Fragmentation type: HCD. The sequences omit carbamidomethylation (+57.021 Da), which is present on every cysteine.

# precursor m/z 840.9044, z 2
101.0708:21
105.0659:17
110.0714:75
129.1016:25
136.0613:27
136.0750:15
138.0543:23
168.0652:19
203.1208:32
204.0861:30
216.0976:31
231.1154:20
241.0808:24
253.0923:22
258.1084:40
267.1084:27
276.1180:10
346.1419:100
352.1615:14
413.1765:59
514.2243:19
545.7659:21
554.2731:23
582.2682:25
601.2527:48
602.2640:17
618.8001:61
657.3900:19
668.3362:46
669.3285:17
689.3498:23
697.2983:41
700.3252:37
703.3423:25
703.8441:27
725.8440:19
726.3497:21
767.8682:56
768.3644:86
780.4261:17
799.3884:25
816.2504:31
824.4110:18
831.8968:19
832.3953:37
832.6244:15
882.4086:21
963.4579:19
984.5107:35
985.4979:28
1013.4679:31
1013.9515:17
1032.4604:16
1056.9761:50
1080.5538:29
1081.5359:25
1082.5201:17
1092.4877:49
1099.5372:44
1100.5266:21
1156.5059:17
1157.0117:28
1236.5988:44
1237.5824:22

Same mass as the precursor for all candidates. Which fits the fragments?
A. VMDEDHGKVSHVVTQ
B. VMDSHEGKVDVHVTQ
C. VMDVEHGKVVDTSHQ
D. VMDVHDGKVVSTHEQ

VMDVHDGKVVSTHEQ (D). Number of matched b and y ions: 5 for A, 5 for B, 8 for C and 20 for D.

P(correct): 99%
Labelled peaks:
346.1419,b3
768.3644,b14++ M+1
110.0714,Imm-H
618.8001,y11++
413.1765,y3
767.8682,b14++
601.2527,y5
668.3362,y12++
1236.5988,y11
1099.5372,y10
697.2983,b6
258.1084,y2-H2O
700.3252,y6
832.3953,parent-NH3++
984.5107,y9
203.1208,a2
1080.5538,b10
703.8441,b13++ M+1
267.1084,HE internal
703.3423,b13++
799.3884,y7
582.2682,b5
1081.5359,y10-H2O
554.2731,a5
253.0923,HD internal
101.0708,Imm-Q
726.3497,y13++ M+1
882.4086,b8
231.1154,b2
831.8968,parent-H2O++
963.4579,b9-H2O
514.2243,y4
725.8440,y13++
1082.5201,y10-NH3
352.1615,DVH internal
276.1180,y2